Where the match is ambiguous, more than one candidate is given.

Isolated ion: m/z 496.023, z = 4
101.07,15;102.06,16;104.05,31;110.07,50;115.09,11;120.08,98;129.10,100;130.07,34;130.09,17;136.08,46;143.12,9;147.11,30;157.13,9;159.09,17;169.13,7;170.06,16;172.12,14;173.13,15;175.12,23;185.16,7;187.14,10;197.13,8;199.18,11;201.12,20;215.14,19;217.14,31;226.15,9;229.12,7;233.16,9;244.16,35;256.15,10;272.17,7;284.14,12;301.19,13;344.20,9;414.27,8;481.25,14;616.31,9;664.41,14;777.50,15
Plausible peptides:
  MIKNEVDM(+15.99)QVLHLLGPK (0.90)
Calculated mass: 1980.0536 Da
Share of listed intensity explained: 47%
Backbone bonds with an ion: 7 of 16
Source protein: Glutamine--tRNA ligase (QARS1, P47897)
Position in protein: 164-180
Organism: Homo sapiens
Labelled peaks: 129.10 y1-H2O | 110.07 imm. H | 244.16 y2 | 217.14 a2 | 104.05 imm. M | 147.11 y1 | 130.09 y1-NH3 | 102.06 imm. E | 777.50 y7 | 101.07 imm. Q | 664.41 y6 | 301.19 y3 | 616.31 b5 | 226.15 y2-H2O | 414.27 y4

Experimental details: Sample source (organism): Homo sapiens. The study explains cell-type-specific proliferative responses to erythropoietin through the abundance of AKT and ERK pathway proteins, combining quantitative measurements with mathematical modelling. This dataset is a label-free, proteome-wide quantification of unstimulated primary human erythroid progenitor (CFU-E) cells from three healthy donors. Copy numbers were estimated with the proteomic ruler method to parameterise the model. The digesting enzyme was trypsin. Ions fragmented via HCD.